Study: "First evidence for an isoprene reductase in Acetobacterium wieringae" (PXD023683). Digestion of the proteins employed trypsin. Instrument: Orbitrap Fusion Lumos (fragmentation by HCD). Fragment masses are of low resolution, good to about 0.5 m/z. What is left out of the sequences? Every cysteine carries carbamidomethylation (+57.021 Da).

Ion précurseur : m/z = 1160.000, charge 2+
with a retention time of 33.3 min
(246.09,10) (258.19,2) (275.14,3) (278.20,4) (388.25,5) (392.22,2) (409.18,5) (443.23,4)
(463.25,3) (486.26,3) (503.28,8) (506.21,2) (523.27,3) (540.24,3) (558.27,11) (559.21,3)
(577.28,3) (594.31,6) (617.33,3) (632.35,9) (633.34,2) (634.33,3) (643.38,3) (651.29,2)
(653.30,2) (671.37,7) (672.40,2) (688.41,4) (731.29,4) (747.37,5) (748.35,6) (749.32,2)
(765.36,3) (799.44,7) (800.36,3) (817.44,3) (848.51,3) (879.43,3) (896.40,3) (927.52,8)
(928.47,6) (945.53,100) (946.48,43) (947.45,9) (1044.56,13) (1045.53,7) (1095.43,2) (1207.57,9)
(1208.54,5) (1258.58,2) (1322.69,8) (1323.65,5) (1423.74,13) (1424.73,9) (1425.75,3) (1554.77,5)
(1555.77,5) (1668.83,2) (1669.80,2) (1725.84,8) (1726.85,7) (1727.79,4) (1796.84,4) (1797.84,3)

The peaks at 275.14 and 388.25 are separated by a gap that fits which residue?
A gap of 113.11 fits leucine or isoleucine (L/I), residue mass 113.08.

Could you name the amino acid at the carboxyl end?
That is lysine (K).

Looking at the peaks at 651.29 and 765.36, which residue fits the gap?
The match is asparagine (N): gap 114.07, residue mass 114.04.

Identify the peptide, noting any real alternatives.
1) MNYNAGNMTDYVPTDEDLQK - near certain, 99%

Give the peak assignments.
246.09 b2 | 258.19 y2-NH3 | 275.14 y2 | 388.25 y3 | 392.22 b3-NH3 | 409.18 b3 | 486.26 y4-NH3 | 503.28 y4 | 506.21 b4-NH3 | 523.27 b4 | 577.28 b5-NH3 | 594.31 b5 | 632.35 y5 | 634.33 b6-NH3 | 651.29 b6 | 748.35 b7-NH3 | 749.32 b7-NH3 isotope | 765.36 b7 | 848.51 y7 | 879.43 b8-NH3 | 896.40 b8 | 927.52 y8-H2O | 945.53 y8 | 946.48 y8 isotope | 1044.56 y9 | 1045.53 y9 isotope | 1095.43 b10-NH3 | 1207.57 y10 | 1208.54 y10 isotope | 1258.58 b11-NH3 | 1322.69 y11 | 1323.65 y11 isotope | 1423.74 y12 | 1424.73 y12 isotope | 1668.83 y14 | 1725.84 y15 | 1726.85 y15 isotope | 1796.84 y16 | 1797.84 y16 isotope

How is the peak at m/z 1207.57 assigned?
m/z 1207.57 is identified as y10, representing the last 10 residues (YVPTDEDLQK), charge 1+.

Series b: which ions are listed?
b2, b3, b4, b5, b6, b7 and b8.

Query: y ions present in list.
y2, y3, y4, y5, y7, y8, y9, y10, y11, y12, y14, y15 and y16.